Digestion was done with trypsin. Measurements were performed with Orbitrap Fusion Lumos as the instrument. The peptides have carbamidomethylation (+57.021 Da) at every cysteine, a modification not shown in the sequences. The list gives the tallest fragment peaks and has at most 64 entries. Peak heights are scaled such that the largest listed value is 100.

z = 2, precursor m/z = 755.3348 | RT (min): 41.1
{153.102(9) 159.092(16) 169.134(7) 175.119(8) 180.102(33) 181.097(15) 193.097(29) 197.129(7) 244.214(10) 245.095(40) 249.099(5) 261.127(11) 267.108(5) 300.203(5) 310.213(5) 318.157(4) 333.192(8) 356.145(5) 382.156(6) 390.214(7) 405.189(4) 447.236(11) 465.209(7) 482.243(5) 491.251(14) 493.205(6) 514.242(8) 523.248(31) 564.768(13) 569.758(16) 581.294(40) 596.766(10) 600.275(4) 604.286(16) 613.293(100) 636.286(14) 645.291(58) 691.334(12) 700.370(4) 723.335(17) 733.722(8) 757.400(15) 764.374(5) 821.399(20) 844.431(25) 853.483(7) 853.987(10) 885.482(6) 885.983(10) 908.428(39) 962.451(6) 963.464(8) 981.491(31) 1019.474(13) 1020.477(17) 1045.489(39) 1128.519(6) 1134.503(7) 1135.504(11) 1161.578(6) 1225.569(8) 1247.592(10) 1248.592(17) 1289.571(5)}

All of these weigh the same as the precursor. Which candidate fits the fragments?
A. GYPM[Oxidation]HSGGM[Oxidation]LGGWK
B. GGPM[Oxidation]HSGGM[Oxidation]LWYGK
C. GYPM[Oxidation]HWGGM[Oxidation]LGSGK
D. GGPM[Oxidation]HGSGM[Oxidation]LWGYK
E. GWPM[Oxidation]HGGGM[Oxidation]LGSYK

The answer is A, GYPM[Oxidation]HSGGM[Oxidation]LGGWK. Match counts for b and y ions: 11 for A, 0 for B, 6 for C, 0 for D and 0 for E.

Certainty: near certain
Fragment assignments:
- 333.192: y2
- 390.214: y3
- 447.236: y4
- 764.374: y7
- 821.399: y8
- 908.428: y9
- 1045.489: y10
- 523.248: y10^2
- 596.766: y11^2
- 1289.571: y12
- 645.291: y12^2
- 757.400: y8-CH4SO
- 844.431: y9-CH4SO
- 981.491: y10-CH4SO
- 491.251: y10-CH4SO^2
- 514.242: y10-H2O^2
- 1128.519: y11-CH4SO
- 564.768: y11-CH4SO^2
- 613.293: y12-CH4SO^2
- 636.286: y12-H2O^2
- 193.097: a2
- 723.335: precursor-CH4SO^2
- 382.156: PM[Oxidation]H internal
- 159.092: imm(W)